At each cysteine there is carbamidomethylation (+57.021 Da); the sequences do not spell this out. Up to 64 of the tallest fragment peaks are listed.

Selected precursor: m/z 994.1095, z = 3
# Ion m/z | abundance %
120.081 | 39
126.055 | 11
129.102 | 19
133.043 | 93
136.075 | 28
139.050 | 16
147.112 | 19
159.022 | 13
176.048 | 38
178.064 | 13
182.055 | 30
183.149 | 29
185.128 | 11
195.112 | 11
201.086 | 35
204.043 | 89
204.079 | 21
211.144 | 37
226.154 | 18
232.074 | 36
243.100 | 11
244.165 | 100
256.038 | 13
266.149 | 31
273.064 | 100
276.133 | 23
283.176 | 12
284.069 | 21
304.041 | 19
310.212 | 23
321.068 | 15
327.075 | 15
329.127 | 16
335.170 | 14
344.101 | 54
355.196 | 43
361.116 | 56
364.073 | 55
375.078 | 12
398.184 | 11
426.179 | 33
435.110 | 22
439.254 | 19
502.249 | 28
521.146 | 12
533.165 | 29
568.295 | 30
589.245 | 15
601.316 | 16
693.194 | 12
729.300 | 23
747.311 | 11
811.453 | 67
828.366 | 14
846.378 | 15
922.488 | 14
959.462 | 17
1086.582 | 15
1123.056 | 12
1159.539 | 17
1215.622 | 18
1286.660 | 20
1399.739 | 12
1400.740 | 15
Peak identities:
y1+ +K	147.112
y2+ +P	244.165
y4+ +EE	502.249
y5+ +V	601.316
y7+ +PL	811.453
y9+ +FQ	1086.582
y10+ +E	1215.622
y11+ +A	1286.660
y12+ +L	1399.739
y20++	1123.056
b1+ +[Carbamyl]-C	204.043
b2+ +C	364.073
b3+ +A	435.110
y1-H2O+	129.102
y2-H2O+	226.154
y3-H2O+	355.196
y8-NH3+	922.488
a1+	176.048
internal-PPA	266.149
internal-PLV	310.212
internal-PAC	329.127
internal-CAE	361.116
internal-PPAC	426.179
internal-PLVE	439.254
internal-PLVEE	568.295
internal-PPACY	589.245
imm(F)	120.081
imm(C(cam))	133.043
imm(Y)	136.075
y12+ iso1	1400.740
Candidate: [Carbamyl]-CCAEGDPPACYGTVLAEFQPLVEEPK, uncertain
Observed mass: 2979.307 Da

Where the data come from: organism=Rattus norvegicus. Conditions of this sample: method: nanoLC-MS/MS, data-dependent acquisition, label-free. The proteins were cleaved with trypsin.